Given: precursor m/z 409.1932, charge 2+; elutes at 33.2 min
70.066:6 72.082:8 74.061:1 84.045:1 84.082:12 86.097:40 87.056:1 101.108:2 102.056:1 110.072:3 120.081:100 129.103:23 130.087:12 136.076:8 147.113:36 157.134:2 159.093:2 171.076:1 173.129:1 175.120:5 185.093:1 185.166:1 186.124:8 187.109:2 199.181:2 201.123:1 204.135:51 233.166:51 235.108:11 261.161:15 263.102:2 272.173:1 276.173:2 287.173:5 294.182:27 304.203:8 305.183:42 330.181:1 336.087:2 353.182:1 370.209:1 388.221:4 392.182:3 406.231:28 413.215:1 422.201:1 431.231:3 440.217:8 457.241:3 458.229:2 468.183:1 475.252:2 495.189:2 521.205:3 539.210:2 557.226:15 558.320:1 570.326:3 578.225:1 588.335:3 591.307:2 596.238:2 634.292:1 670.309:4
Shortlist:
1. FIC[Trioxidation]TTGK: fairly high
Elemental formula: C34H56N8O13S
Bond coverage: 6 of 6
Protein's organism: Aequorea victoria
Peak labels:
70.066 6 ?
72.082 8 ?
74.061 1 imm. T
84.045 1 ?
84.082 12 imm. K-NH3
86.097 40 imm. L/I
87.056 1 ?
101.108 2 imm. K
102.056 1 ?
110.072 3 ?
120.081 100 imm. F
129.103 23 y(1)-H2O
130.087 12 y(1)-NH3
136.076 8 ?
147.113 36 y(1)
157.134 2 ?
159.093 2 ?
171.076 1 ?
173.129 1 ?
175.120 5 ?
185.093 1 ?
185.166 1 ?
186.124 8 y(2)-H2O
187.109 2 y(2)-NH3
199.181 2 ?
201.123 1 ?
204.135 51 y(2)
233.166 51 a(2)
235.108 11 ?
261.161 15 b(2)
263.102 2 ?
272.173 1 ?
276.173 2 ?
287.173 5 y(3)-H2O
294.182 27 ?
304.203 8 ?
305.183 42 y(3)
330.181 1 ?
336.087 2 ?
353.182 1 ?
370.209 1 ?
388.221 4 y(4)-H2O
392.182 3 ?
406.231 28 y(4)
413.215 1 ?
422.201 1 ?
431.231 3 ?
440.217 8 ?
457.241 3 ?
458.229 2 ?
468.183 1 ?
475.252 2 ?
495.189 2 b(4)-H2O
521.205 3 ?
539.210 2 y(5)-H2O
557.226 15 y(5)
558.320 1 ?
570.326 3 ?
578.225 1 ?
588.335 3 ?
591.307 2 ?
596.238 2 b(5)-H2O
634.292 1 ?
670.309 4 y(6)

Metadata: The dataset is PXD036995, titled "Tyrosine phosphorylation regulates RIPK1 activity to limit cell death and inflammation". The sample analysed here came from Homo sapiens. Sample details: strain: HEK293T; material: cells; genotype: overexpression of Flag-tagged human RIPK1; treatment: anti-Flag pull-down of Flag-RIPK1; extract: anti-Flag immunoprecipitate, in-gel tryptic digest. Enzymatic digestion was performed using trypsin. Recorded with HCD fragmentation (instrument: Orbitrap Fusion).